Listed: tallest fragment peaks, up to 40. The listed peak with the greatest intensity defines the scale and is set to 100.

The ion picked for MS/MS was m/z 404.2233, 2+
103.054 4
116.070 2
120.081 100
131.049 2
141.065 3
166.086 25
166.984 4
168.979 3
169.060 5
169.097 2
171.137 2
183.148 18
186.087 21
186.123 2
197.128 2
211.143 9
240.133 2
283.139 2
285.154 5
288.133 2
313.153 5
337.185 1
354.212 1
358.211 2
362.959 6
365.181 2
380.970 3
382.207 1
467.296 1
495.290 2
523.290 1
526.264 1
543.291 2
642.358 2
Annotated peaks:
120.081 → immonium F
166.086 → y1
169.060 → b2-NH3
183.148 → internal PI-CO
186.087 → b2
197.128 → internal VP
211.143 → internal PI
285.154 → b3
313.153 → y2
354.212 → a4
358.211 → internal PIF
365.181 → b4-NH3
382.207 → b4
467.296 → a5
495.290 → b5
523.290 → y4
642.358 → b6
Call: ANVPIFF
Estimated probability: 0.95
Modified residues: none; Elemental formula: C41H58N8O9; Theoretical neutral mass: 806.4327 Da; Precursor error: -0.8 ppm; Intensity explained: 83%; Bonds covered: 5 of 6; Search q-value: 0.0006; From protein: Adenylate kinase isoenzyme 1 (Bm14014, A0A0H5S4P3); Location: 17-23; Protein's organism: Brugia malayi; Neutral mass: 806.432 Da; Residues whose order the peaks leave open: A1-N2

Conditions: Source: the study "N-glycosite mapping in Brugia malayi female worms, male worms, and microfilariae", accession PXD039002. Sample from Brugia malayi. The study maps N-linked glycosylation sites across the proteome of the filarial parasite Brugia malayi at three host stages: adult female worms, adult male worms and microfilariae. Tryptic peptides were deglycosylated with PNGase F in 18O water, either without enrichment (total) or after Fbs1-GYR enrichment of N-glycopeptides. Each stage sample was a pooled lysate analysed in technical triplicate. Conditions of this sample: material: whole worms; time: adult female; treatment: PNGase F deglycosylation in 18O water; extract: total tryptic peptides (no enrichment). The digestion used trypsin. How were the spectra acquired? On Q Exactive, using HCD.